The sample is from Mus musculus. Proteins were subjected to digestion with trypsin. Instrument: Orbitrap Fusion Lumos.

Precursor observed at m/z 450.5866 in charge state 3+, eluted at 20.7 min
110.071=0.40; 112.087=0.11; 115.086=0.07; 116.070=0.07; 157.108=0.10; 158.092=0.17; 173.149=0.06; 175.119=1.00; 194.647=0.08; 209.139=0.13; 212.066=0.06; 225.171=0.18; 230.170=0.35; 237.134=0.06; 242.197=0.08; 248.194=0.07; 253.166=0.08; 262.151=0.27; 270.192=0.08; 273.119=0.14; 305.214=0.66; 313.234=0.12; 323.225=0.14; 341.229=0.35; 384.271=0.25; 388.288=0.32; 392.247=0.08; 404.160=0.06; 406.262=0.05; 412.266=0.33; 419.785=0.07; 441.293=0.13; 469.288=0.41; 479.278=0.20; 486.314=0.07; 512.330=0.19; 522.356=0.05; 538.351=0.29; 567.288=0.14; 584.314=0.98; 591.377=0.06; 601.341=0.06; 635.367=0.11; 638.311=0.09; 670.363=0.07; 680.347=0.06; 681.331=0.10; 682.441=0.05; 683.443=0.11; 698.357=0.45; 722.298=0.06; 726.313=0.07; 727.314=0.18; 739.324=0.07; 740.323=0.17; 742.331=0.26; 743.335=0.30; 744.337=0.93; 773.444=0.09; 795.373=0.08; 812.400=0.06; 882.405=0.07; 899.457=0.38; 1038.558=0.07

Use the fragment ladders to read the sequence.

In neutral form, the 3+ precursor at m/z 450.5866 has a mass of 1348.738 Da.

b series from the N-terminal end, starting value H+ (1.007):
b2 270.192: +269.185 = a gap that may be L/I + R (this step gives no order)
b3 341.229: +71.037 = A
b4 412.266: +71.037 = A
b5 469.288: +57.022 = G
b6 584.314: +115.026 = D
b7 698.357: +114.043 = N
b8 812.400: +114.043 = N
Going from the last b ion to the whole peptide (MH+ minus water): 519.33 = a gap that may be K(+304.21) + S (this step gives no order)

From these steps alone: [gap 269.185]AAGDNN[gap 519.33].

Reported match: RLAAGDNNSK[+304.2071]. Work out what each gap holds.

Gap 269.185 -> RL (269.185)
Gap 519.33 -> SK[+304.2071] (519.334)
Total: 1348.738 Da calculated, 1348.738 Da from the precursor.

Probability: 99%
Fragment matches:
b6 584.314
whole tag 305.214
b7 698.357
b5 469.288
b3 341.229
b4 412.266
y2 538.351
a4 384.271
b6-17 567.288
a5 441.293
a3 313.234
Imm-R-17 112.087
y3-17 635.367
b7-17 681.331
b2 270.192
a2 242.197
b2-17 253.166
b8-17 795.373
b9-17 882.405
a7 670.363
b8 812.400
b7-18 680.347